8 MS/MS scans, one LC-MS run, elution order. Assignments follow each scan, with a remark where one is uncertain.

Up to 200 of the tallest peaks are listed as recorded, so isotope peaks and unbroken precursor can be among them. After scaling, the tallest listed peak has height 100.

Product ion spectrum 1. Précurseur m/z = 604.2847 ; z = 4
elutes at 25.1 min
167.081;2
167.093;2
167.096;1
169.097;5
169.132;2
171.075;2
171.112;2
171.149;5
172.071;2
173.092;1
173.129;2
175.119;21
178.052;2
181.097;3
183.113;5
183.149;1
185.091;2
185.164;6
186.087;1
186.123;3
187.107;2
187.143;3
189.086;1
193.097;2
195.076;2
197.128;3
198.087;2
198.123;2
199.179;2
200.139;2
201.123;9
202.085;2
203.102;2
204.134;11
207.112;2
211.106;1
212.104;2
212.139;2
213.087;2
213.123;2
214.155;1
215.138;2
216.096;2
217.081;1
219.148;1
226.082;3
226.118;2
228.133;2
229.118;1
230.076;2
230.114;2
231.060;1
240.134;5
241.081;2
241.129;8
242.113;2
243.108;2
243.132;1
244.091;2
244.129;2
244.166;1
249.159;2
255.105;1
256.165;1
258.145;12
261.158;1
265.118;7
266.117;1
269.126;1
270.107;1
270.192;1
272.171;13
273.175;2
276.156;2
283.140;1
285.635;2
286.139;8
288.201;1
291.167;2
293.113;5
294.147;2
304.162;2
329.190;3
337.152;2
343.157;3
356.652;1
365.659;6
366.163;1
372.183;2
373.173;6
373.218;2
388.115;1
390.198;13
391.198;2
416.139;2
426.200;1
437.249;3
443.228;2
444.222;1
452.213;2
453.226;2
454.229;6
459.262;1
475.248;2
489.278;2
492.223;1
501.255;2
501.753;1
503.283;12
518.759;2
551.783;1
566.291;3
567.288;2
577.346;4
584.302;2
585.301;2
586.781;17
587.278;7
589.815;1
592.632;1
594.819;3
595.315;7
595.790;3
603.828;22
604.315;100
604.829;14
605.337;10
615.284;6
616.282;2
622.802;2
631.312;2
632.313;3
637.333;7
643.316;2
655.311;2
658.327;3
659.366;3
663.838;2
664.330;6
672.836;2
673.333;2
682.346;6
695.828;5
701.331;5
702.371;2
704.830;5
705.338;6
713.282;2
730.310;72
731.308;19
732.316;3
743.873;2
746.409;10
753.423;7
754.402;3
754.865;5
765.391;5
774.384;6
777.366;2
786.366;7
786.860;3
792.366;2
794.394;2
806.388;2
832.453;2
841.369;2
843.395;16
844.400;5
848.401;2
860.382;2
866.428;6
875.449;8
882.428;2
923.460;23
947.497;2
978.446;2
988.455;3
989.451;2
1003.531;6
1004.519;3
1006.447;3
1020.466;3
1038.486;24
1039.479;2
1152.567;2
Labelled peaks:
y2	276.156
y3	390.198
y4	503.283
y6	659.366
y7	746.409
y8	875.449
y9	1003.531
y12 2+	704.830
y13 2+	786.366
b3	444.222
b5	615.284
b6	730.310
b6 2+	365.659
b7	843.395
b8	1006.447
y2-H2O	258.145
y3-H2O	372.183
y3-NH3	373.173
y11-H2O 2+	631.312
y12-CH4SO 2+	672.836
y12-H2O 2+	695.828
y13-H2O 2+	777.366
b6-NH3	713.282
b6-H2O 2+	356.652
b8-H2O	988.455
int(SGV-H2O)	226.118
int(SGV)	244.129
int(EGND)	416.139
b6 2+ isotope	366.163
y3 isotope	391.198
b5 isotope	616.282
y12-CH4SO 2+ isotope	673.333
b6 isotope	731.308
b6 2nd isotope	732.316
b7 isotope	844.400
b8-H2O isotope	989.451
Interpretation: [+57.0215]-TREGNDLYEEM[+15.9949]KESGVINEK (prob. 0.50) or TRE[+57.0215]GNDLYEEM[+15.9949]KESGVINEK (prob. 0.20)
The fragments leave the site open.
Observed mass: 2413.110 Da

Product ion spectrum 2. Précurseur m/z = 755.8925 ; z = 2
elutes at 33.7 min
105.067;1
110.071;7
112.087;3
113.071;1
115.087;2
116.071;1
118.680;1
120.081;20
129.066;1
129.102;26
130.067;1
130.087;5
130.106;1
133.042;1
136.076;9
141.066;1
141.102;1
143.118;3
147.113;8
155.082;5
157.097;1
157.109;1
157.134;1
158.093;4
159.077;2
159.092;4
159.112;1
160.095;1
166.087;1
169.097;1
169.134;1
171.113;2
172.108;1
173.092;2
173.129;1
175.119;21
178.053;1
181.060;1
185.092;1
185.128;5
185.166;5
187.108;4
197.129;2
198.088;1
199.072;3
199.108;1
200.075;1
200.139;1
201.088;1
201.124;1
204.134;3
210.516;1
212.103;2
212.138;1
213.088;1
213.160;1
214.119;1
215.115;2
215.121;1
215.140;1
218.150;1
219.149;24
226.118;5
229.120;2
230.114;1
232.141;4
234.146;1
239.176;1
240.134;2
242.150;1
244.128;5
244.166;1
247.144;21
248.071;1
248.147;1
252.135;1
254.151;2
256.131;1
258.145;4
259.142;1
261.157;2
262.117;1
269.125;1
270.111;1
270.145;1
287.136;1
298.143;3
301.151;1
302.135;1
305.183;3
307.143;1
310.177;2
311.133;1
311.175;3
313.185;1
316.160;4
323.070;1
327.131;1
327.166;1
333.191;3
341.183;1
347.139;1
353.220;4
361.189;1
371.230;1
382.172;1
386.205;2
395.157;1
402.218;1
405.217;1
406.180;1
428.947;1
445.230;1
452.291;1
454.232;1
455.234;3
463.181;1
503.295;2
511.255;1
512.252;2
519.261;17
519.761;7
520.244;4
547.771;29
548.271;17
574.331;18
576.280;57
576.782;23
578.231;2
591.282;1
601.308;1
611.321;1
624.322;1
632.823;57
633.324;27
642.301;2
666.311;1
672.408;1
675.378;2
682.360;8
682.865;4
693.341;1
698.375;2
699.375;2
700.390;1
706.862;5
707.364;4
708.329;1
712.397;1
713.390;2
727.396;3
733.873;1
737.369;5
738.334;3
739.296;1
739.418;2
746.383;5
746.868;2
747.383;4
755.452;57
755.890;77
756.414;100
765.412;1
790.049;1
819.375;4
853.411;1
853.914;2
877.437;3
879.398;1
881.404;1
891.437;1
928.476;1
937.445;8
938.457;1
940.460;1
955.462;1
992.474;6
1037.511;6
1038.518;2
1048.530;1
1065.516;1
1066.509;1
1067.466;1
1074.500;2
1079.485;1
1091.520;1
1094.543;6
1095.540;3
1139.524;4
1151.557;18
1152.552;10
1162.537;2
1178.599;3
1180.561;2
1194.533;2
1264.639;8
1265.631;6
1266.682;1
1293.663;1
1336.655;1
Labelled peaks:
y1	175.119
y2	232.141
y3	333.191
y5	503.295
y6	574.331
y8	746.383
y9	940.460
y10	1037.511
y10 2+	519.261
y11	1094.543
y11 2+	547.771
y12	1151.557
y12 2+	576.280
y13	1264.639
y13 2+	632.823
y14 2+	682.360
b2	247.144
b7	765.412
b9	937.445
b11	1065.516
b12	1178.599
b14	1336.655
y1-H2O	157.109
y1-NH3	158.093
y2-NH3	215.115
y3-NH3	316.160
a2	219.149
p 2+	755.890
int(AG)	129.066
int(TG-H2O)	141.066
int(IG-CO)	143.118
int(GP)	155.082
int(TG)	159.077
int(IG)	171.113
int(VI-CO)	185.166
int(LT-H2O)	197.129
int(GGP)	212.103
int(VI)	213.160
int(LT)	215.140
int(AGL)	242.150
immonium H	110.071
immonium R-NH3	112.087
immonium F	120.081
b2 isotope	248.147
y10 2+ isotope	519.761
y11 2+ isotope	548.271
y12 2+ isotope	576.782
y13 2+ isotope	633.324
y14 2+ isotope	682.865
y8 isotope	747.383
y10 isotope	1038.518
y11 isotope	1095.540
y12 isotope	1152.552
Interpretation: FVIGGPH[+57.0215]GDAGLTGR (prob. 0.60) or FVIGGPHGD[+57.0215]AGLTGR (prob. 0.10)
The fragments leave the site open.
Observed mass: 1509.770 Da

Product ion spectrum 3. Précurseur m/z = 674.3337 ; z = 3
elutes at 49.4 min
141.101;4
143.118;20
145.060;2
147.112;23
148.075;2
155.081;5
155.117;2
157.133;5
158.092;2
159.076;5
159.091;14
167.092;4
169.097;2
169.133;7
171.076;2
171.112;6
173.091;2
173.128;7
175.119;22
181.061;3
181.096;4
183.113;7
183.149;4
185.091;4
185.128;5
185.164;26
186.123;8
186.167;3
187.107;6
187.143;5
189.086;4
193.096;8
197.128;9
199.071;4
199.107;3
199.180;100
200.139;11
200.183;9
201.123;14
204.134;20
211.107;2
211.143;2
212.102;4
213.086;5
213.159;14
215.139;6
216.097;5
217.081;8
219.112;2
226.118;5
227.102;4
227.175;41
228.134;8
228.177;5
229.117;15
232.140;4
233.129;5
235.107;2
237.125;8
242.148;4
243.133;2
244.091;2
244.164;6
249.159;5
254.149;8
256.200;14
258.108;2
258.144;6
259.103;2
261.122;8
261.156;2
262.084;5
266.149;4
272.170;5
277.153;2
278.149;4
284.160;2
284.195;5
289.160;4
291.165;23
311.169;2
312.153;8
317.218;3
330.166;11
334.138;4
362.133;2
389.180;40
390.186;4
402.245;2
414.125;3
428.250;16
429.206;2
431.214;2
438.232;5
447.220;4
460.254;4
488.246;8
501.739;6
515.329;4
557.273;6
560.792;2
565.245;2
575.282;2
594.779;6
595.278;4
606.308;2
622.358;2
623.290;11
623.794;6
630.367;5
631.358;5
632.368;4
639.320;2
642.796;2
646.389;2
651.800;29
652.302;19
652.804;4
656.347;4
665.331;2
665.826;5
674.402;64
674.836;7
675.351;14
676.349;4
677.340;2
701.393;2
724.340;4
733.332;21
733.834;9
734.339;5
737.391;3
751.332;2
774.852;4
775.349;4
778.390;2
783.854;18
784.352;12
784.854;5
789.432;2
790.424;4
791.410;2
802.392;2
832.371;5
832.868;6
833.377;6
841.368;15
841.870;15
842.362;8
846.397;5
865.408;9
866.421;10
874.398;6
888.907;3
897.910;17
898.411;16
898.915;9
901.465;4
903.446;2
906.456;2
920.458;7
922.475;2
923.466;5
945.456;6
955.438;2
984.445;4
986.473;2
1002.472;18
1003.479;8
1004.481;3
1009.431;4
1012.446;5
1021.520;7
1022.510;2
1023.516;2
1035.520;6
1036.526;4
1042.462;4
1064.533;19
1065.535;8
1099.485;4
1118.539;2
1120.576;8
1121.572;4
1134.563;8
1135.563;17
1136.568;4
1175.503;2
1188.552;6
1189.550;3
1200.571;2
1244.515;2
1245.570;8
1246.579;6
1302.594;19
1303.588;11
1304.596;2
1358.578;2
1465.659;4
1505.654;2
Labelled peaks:
y1	147.112
y2	204.134
y3	291.165
y4	438.232
y10	945.456
y11	1002.472
y11 2+	501.739
y12	1188.552
y12 2+	594.779
y13	1245.570
y13 2+	623.290
y14	1302.594
y14 2+	651.800
y15	1465.659
y15 2+	733.332
y16 2+	783.854
y17 2+	841.368
y18 2+	897.910
b2	227.175
y2-H2O	186.123
y2-NH3	187.107
y4-NH3 2+	211.107
y14-H2O 2+	642.796
y16-H2O 2+	774.852
y16-NH3 2+	775.349
y17-H2O 2+	832.371
y18-H2O 2+	888.907
a2	199.180
int(SG)	145.060
int(DT-CO)	189.086
int(DT-H2O)	199.071
int(ID-CO)	201.123
int(DT)	217.081
int(AF)	219.112
int(ID)	229.117
int(FS)	235.107
int(IDT-H2O)	312.153
int(IDT)	330.166
immonium W	159.091
a2 isotope	200.183
b2 isotope	228.177
y12 2+ isotope	595.278
y13 2+ isotope	623.794
y14 2+ isotope	652.302
y14 2+ 2nd isotope	652.804
y15 2+ isotope	733.834
y15 2+ 2nd isotope	734.339
y16 2+ isotope	784.352
y16 2+ 2nd isotope	784.854
y17-H2O 2+ isotope	832.868
y17-H2O 2+ 2nd isotope	833.377
y17 2+ isotope	841.870
y18 2+ isotope	898.411
y18 2+ 2nd isotope	898.915
y11 isotope	1003.479
y11 2nd isotope	1004.481
y12 isotope	1189.550
y13 isotope	1246.579
y14 isotope	1303.588
y14 2nd isotope	1304.596
Interpretation: IIIDTYGGWGAH[+57.0215]GGGAFSGK (prob. 0.70)
Observed mass: 2019.979 Da

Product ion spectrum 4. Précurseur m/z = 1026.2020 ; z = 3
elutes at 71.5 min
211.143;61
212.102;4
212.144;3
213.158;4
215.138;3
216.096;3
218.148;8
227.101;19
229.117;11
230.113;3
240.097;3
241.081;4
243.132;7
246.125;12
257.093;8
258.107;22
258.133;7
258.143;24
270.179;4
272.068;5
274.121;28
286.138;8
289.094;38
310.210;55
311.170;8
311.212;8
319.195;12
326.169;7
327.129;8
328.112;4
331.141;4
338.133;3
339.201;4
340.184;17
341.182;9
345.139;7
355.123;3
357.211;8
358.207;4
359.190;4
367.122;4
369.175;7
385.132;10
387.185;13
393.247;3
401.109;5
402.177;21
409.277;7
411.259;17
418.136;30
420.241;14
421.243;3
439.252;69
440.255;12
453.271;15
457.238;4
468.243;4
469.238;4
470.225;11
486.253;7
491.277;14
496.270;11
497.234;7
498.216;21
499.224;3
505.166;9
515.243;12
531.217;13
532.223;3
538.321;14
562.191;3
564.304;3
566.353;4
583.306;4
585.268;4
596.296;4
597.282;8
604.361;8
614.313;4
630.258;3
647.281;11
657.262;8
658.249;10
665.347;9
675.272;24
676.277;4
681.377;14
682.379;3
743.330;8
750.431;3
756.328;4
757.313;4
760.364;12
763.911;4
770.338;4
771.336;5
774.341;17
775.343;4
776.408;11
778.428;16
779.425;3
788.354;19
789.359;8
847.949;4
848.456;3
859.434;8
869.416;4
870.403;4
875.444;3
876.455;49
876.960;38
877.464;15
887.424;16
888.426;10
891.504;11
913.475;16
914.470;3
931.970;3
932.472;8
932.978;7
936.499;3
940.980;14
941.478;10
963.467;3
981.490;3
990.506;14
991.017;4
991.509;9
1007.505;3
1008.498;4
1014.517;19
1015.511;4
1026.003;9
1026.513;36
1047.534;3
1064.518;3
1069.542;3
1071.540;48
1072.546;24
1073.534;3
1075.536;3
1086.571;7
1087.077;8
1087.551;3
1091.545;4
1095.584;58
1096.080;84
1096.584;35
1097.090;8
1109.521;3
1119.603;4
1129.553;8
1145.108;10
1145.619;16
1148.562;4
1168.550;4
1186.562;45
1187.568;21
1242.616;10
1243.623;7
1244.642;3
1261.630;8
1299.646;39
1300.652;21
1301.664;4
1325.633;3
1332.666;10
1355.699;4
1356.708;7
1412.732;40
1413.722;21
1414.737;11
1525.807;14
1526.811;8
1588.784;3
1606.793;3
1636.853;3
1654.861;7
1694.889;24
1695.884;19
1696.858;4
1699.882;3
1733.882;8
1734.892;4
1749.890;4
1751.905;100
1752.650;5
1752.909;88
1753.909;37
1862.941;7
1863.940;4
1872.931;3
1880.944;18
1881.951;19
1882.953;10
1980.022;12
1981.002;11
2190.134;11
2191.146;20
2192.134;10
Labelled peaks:
y2	218.148
y3	319.195
y4	420.241
y5	491.277
y6	604.361
y7	776.408
y8	913.475
y8 2+	457.238
y9	1014.517
y10	1071.540
y11	1186.562
y12	1299.646
y13	1412.732
y14	1525.807
y15	1654.861
y16	1751.905
y16 2+	876.455
y17	1880.944
y17 2+	940.980
y18	1980.022
y18 2+	990.506
y20	2190.134
y20 2+	1095.584
y21 2+	1145.108
b2	274.121
b3	402.177
b4	531.217
b6	675.272
b7	788.354
b8	887.424
y11-H2O	1168.550
y11-NH3 2+	585.268
y15-H2O	1636.853
y16-H2O	1733.882
y17-H2O	1862.941
y17-H2O 2+	931.970
y17-NH3 2+	932.472
y18-H2O 2+	981.490
y20-H2O 2+	1086.571
b6-H2O	657.262
b6-NH3	658.249
b7-H2O	770.338
b7-NH3	771.336
b8-H2O	869.416
b8-NH3	870.403
a2	246.125
a6	647.281
a7	760.364
a8	859.434
int(PI)	211.143
int(LV)	213.158
int(EI-CO)	215.138
int(EP)	227.101
int(VE)	229.117
int(QE-CO)	230.113
int(QE-H2O)	240.097
int(EI)	243.132
int(QE)	258.107
int(SGL)	258.143
int(GLV)	270.179
int(D[+57.0215]L)	286.138
int(C[+57.0215]Q)	289.094
int(LVP)	310.210
int(VEP)	326.169
int(QES-H2O)	327.129
int(PEI)	340.184
int(QES)	345.139
int(SGLV)	357.211
int(ESGL)	387.185
int(VPIV)	409.277
int(C[+57.0215]QE)	418.136
int(PIVE)	439.252
int(PEIL)	453.271
int(C[+57.0215]QES)	505.166
int(PEILI)	566.353
int(PIVEPE)	665.347
int(PEILID)	681.377
int(PI) isotope	212.144
int(LVP) isotope	311.212
y4 isotope	421.243
int(PIVE) isotope	440.255
b4 isotope	532.223
b6 isotope	676.277
int(PEILID) isotope	682.379
b7 isotope	789.359
y16 2+ isotope	876.960
y16 2+ 2nd isotope	877.464
b8 isotope	888.426
y17-NH3 2+ isotope	932.978
y17 2+ isotope	941.478
y18 2+ isotope	991.017
y10 isotope	1072.546
y20-H2O 2+ isotope	1087.077
y20 2+ isotope	1096.080
y20 2+ 2nd isotope	1096.584
y20 2+ 3rd isotope	1097.090
y21 2+ isotope	1145.619
y11 isotope	1187.568
y12 isotope	1300.652
y12 2nd isotope	1301.664
y14 isotope	1526.811
y16-H2O isotope	1734.892
y16 isotope	1752.909
y16 2nd isotope	1753.909
y17-H2O isotope	1863.940
y17 isotope	1881.951
y17 2nd isotope	1882.953
y20 isotope	2191.146
y20 2nd isotope	2192.134
Interpretation: IC[+57.0215]QESGLVPIVEPEILIDGTHD[+57.0215]LATTAK (prob. 0.80) or IC[+57.0215]QESGLVPIVEPEILIDGTH[+57.0215]DLATTAK (prob. 0.05)
The fragments leave the site open.
Protein match: Fructose-bisphosphate aldolase (PTTT1_LOCUS32961, A0A8J9TRB0); Observed mass: 3075.584 Da

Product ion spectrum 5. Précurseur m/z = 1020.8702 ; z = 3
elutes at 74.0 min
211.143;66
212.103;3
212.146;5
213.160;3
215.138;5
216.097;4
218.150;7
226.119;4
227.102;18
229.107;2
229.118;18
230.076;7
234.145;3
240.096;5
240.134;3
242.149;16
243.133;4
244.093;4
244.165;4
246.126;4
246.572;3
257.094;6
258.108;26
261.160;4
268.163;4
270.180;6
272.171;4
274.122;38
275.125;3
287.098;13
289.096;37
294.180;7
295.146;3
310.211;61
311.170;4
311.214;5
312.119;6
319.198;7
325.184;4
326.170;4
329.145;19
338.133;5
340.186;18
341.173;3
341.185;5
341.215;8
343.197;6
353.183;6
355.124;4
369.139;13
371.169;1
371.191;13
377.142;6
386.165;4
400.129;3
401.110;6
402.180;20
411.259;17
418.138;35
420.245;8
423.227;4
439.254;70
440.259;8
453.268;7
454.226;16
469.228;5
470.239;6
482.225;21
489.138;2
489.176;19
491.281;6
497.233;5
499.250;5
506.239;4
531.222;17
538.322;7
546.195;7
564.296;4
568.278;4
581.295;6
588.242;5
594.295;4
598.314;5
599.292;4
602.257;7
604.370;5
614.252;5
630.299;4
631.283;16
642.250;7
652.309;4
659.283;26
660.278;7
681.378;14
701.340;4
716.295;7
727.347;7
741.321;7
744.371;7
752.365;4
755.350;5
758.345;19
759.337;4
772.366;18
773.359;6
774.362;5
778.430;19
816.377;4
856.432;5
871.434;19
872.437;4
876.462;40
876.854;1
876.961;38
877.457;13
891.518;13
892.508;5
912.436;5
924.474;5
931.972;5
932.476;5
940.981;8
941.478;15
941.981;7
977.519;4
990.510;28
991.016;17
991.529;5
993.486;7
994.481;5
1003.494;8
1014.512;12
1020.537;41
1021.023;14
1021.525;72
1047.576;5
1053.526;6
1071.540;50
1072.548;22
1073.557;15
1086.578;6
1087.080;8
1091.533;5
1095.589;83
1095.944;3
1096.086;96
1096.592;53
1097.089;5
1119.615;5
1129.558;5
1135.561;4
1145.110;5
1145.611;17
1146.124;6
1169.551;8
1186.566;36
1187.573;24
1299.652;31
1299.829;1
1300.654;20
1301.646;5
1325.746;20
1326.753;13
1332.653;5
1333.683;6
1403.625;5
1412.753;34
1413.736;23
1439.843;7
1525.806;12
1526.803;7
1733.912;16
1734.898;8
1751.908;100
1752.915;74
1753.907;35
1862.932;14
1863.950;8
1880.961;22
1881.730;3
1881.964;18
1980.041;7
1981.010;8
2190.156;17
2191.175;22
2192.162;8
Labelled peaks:
y2	218.150
y3	319.198
y4	420.245
y5	491.281
y6	604.370
y9	1014.512
y10	1071.540
y11	1186.566
y12	1299.652
y13	1412.753
y14	1525.806
y16	1751.908
y16 2+	876.462
y17	1880.961
y17 2+	940.981
y18	1980.041
y18 2+	990.510
y20	2190.156
y20 2+	1095.589
y21 2+	1145.110
b2	274.122
b3	402.180
b4	531.222
b5	602.257
b6	659.283
b7	772.366
b8	871.434
y9-NH3 2+	499.250
y10-H2O	1053.526
y11-NH3	1169.551
y16-H2O	1733.912
y17-H2O	1862.932
y17-H2O 2+	931.972
y20-H2O 2+	1086.578
b6-NH3	642.250
a2	246.126
a6	631.283
a7	744.371
int(PI)	211.143
int(LV)	213.160
int(EI-CO)	215.138
int(EP)	227.102
int(VE)	229.118
int(QE-H2O)	240.096
int(AGL)	242.149
int(EI)	243.133
int(QE)	258.108
int(GLV)	270.180
int(C[+57.0215]Q)	289.096
int(LVP)	310.211
int(VEP)	326.170
int(QEA)	329.145
int(PEI)	340.186
int(AGLV)	341.215
int(EAGL)	371.191
int(QEAG)	386.165
int(C[+57.0215]QE-H2O)	400.129
int(C[+57.0215]QE)	418.138
int(PIVE)	439.254
int(PEIL)	453.268
int(EPEI)	469.228
int(C[+57.0215]QEA)	489.176
int(PEILID)	681.378
int(PI) isotope	212.146
b2 isotope	275.125
int(LVP) isotope	311.214
int(PIVE) isotope	440.259
b8 isotope	872.437
y16 2+ isotope	876.961
y16 2+ 2nd isotope	877.457
y17-H2O 2+ isotope	932.476
y17 2+ isotope	941.478
y17 2+ 2nd isotope	941.981
y18 2+ isotope	991.016
y10 isotope	1072.548
y10 2nd isotope	1073.557
y20-H2O 2+ isotope	1087.080
y20 2+ isotope	1096.086
y20 2+ 2nd isotope	1096.592
y20 2+ 3rd isotope	1097.089
y11 isotope	1187.573
y12 isotope	1300.654
y12 2nd isotope	1301.646
y14 isotope	1526.803
y16 isotope	1752.915
y16 2nd isotope	1753.907
y17-H2O isotope	1863.950
y17 isotope	1881.964
y20 isotope	2191.175
y20 2nd isotope	2192.162
Interpretation: IC[+57.0215]QEAGLVPIVEPEILIDGTH[+57.0215]DLATTAK (prob. 0.50) or IC[+57.0215]QEAGLVPIVEPEILIDGTHD[+57.0215]LATTAK (prob. 0.25)
The fragments leave the site open.
Observed mass: 3059.589 Da

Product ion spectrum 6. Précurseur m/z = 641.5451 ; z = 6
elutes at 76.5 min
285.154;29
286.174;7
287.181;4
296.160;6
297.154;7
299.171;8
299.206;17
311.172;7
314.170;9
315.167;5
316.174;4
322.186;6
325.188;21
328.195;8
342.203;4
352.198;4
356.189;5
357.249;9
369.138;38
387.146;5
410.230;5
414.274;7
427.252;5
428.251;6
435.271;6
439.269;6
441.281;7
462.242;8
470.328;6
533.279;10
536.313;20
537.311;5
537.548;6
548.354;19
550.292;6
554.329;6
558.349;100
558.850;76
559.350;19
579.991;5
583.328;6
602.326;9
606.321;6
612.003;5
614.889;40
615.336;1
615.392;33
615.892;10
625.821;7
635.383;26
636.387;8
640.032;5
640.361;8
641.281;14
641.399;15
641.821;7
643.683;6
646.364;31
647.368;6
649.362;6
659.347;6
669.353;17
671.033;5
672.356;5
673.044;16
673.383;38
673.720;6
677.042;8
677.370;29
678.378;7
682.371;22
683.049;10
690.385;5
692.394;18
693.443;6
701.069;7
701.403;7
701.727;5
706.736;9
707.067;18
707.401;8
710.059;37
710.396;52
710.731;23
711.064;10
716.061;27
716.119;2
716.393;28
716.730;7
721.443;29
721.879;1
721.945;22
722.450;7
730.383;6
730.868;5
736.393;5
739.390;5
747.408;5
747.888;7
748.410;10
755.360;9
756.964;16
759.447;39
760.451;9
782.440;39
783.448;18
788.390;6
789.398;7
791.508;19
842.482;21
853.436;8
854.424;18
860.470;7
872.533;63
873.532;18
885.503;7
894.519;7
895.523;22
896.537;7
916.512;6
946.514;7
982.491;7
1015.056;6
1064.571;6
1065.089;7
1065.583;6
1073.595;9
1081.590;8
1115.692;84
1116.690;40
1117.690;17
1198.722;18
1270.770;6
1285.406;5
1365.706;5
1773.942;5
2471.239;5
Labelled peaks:
y3	357.249
y4	470.328
y7	791.508
y10	1115.692
y10 2+	558.349
y11 2+	614.889
y14 2+	721.443
y15 2+	756.964
b3	352.198
b5	536.313
b6	635.383
b8 2+	439.269
b11 2+	625.821
b12 2+	682.371
b13 2+	739.390
b16 2+	916.512
b18 3+	649.362
b20 2+	1073.595
b20 3+	716.061
b13-H2O 2+	730.383
b13-NH3 2+	730.868
b20-H2O 2+	1064.571
b20-NH3 2+	1065.089
int(AGGV)	285.154
int(TLA)	286.174
int(AVK)	299.206
int(GGVT)	315.167
int(IHA)	322.186
int(LPN)	325.188
int(IHAI)	435.271
int(PNIH)	462.242
int(PNIHA)	533.279
int(PNIHAI)	646.364
y10 2+ isotope	558.850
y10 2+ 2nd isotope	559.350
y11 2+ isotope	615.392
y11 2+ 2nd isotope	615.892
b6 isotope	636.387
int(PNIHAI) isotope	647.368
b20 3+ isotope	716.393
b20 3+ 2nd isotope	716.730
y14 2+ isotope	721.945
y14 2+ 2nd isotope	722.450
b20-NH3 2+ isotope	1065.583
y10 isotope	1116.690
y10 2nd isotope	1117.690
Interpretation: HITLAVKNDEELNKLLGGVTIAAGGVLPNIHAILLPK picked at isotope +2 (prob. 0.90)
Chemical formula: C175H297N47O49; Backbone bonds with an ion: 17 of 36; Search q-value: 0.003; Protein match: Histone H2A (PTTT1_LOCUS54845, A0A8J9X9J9); Observed mass: 3843.227 Da (M+2 peak)

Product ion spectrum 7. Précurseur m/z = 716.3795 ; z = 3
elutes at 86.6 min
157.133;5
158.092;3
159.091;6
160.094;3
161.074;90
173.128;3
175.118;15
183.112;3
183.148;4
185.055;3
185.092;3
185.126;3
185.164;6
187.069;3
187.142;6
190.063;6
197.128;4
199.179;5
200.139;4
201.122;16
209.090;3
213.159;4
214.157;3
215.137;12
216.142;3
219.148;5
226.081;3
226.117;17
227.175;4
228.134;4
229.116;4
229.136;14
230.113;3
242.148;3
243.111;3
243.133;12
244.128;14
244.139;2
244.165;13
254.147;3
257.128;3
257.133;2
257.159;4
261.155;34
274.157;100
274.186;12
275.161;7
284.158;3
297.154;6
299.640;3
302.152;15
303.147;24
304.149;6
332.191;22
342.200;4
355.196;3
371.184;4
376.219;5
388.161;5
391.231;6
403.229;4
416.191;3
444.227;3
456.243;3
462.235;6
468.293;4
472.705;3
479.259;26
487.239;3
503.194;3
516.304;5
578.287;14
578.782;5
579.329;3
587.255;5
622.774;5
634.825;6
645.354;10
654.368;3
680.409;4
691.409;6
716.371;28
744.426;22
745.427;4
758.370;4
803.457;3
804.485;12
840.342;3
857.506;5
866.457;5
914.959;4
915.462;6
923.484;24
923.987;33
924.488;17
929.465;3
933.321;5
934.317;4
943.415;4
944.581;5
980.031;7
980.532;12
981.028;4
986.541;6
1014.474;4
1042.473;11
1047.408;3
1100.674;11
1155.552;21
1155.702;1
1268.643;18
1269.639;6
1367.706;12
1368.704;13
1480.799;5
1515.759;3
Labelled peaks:
y2	261.155
y3	332.191
y4	479.259
y6	691.409
y7	804.485
y13 2+	744.426
y15 2+	866.457
y16 2+	923.484
y17 2+	980.031
b2	302.152
b3	416.191
b9 2+	587.255
b10 2+	622.774
y2-NH3	244.128
y4-NH3	462.235
y16-NH3 2+	914.959
a1	161.074
a2	274.157
p 3+	716.371
int(VL-CO)	185.164
int(DA)	187.069
int(LL-CO)	199.179
int(LN-CO)	200.139
int(VL)	213.159
int(EL-CO)	215.137
int(LL)	227.175
int(LN)	228.134
int(EL)	243.133
int(EL-CO) isotope	216.142
int(EL) isotope	244.139
a2 isotope	275.161
y16-NH3 2+ isotope	915.462
y16 2+ isotope	923.987
y16 2+ 2nd isotope	924.488
y17 2+ isotope	980.532
y17 2+ 2nd isotope	981.028
Interpretation: [+57.0215]-MLNEDELRDAVLLVFANK (prob. 0.75) or M[+57.0215]LNEDELRDAVLLVFANK (prob. 0.10)
The fragments leave the site open.
Protein match: ADP-ribosylation factor (Arf1, B7FR50); Observed mass: 2146.117 Da

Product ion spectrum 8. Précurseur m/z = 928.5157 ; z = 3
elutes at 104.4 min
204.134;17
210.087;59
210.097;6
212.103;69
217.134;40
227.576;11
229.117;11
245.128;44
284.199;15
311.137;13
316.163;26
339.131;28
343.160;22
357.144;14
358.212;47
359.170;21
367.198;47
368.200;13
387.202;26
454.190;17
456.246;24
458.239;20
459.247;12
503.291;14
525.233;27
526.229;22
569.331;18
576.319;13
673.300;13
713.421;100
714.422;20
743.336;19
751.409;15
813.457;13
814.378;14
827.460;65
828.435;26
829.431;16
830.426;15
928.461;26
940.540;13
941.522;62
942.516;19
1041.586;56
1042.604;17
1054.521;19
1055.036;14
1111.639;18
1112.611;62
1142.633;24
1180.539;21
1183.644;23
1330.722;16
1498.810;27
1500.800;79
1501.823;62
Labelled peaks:
y4	503.291
y6	713.421
y7	827.460
y8	940.540
y9	1041.586
y10	1142.633
y13	1500.800
b4	343.160
b5	456.246
b6	569.331
int(APF)	316.163
int(PFL)	358.212
int(PNF)	359.170
int(AAPF)	387.202
y6 isotope	714.422
Interpretation: GDIGLLLTAAPFLPNFTTLNPLENLK picked at isotope +1 (prob. 0.85)
Chemical formula: C130H208N30O37; Backbone bonds with an ion: 10 of 25; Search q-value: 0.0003; Protein match: Carotenoid isomerase (CRTISO3, B7G5U6); Observed mass: 2782.525 Da (M+1 peak)

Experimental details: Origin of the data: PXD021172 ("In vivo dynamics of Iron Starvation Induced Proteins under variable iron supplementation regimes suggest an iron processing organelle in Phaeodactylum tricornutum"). Source organism: Phaeodactylum tricornutum. Experimental condition: material: cells. The digesting enzyme was trypsin. Recorded on Q Exactive Plus.